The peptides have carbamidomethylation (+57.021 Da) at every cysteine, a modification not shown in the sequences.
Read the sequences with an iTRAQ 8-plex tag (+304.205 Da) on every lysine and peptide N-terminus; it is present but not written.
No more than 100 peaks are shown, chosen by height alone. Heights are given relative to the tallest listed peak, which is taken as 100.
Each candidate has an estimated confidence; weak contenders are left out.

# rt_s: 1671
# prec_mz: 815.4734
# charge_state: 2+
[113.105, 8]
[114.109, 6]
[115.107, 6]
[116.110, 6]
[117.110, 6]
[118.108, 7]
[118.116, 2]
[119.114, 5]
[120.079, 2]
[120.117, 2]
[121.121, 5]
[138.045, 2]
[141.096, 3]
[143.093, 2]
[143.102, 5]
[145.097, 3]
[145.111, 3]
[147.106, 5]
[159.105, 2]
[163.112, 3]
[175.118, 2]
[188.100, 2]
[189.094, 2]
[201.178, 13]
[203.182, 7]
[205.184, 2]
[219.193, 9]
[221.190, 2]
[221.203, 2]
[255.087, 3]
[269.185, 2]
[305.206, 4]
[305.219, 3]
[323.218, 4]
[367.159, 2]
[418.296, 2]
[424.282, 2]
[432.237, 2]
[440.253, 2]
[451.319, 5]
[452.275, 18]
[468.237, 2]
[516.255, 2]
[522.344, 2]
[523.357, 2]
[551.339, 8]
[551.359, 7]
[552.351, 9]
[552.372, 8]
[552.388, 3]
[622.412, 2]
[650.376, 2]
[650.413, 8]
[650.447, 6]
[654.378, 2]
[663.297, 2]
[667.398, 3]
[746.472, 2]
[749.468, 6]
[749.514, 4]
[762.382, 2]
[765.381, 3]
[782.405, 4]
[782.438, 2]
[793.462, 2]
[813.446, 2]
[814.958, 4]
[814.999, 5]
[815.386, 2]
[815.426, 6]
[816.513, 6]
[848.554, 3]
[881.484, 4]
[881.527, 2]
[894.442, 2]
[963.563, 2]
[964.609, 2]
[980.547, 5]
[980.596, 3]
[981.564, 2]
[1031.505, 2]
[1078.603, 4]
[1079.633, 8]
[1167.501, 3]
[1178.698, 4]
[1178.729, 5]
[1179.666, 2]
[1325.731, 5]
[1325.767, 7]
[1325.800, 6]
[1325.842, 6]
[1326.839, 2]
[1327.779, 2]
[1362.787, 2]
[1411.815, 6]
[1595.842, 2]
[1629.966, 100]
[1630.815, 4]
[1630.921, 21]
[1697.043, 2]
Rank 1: FVVVVDDTK, very strong, 99%
Elemental formula: C61[13C]14H124N16[15N]2O21
Calculated monoisotopic mass: 1628.9599 Da
Precursor mass error: -16.9 ppm
Neutral mass: 1628.932 Da
Order not shown by the fragments: none
Assigned peaks: 113.105 tag reporter, 114.109 tag reporter, 115.107 tag reporter, 116.110 tag reporter, 117.110 tag reporter, 118.108 tag reporter, 118.116 tag reporter, 119.114 tag reporter, 120.117 tag reporter, 121.121 tag reporter, 424.282 a1+, 432.237 y5-H2O++, 451.319 y1+, 452.275 b1+, 523.357 a2+, 551.359 b2+, 552.372 y2+, 622.412 a3+, 650.376 y3-NH3+, 650.413 b3+, 667.398 y3+, 765.381 y4-NH3+, 782.405 y4+, 848.554 b5+, 881.484 y5+, 980.547 y6+, 1078.603 b7+, 1079.633 y7+, 1178.698 y8+, 1179.666 b8+, 1629.966 precursor+

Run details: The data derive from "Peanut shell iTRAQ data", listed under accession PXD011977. The sample was sourced from Arachis hypogaea. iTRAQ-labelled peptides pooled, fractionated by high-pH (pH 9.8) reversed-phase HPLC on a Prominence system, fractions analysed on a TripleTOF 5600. Digestion was done with trypsin. Spectra from TripleTOF 5600.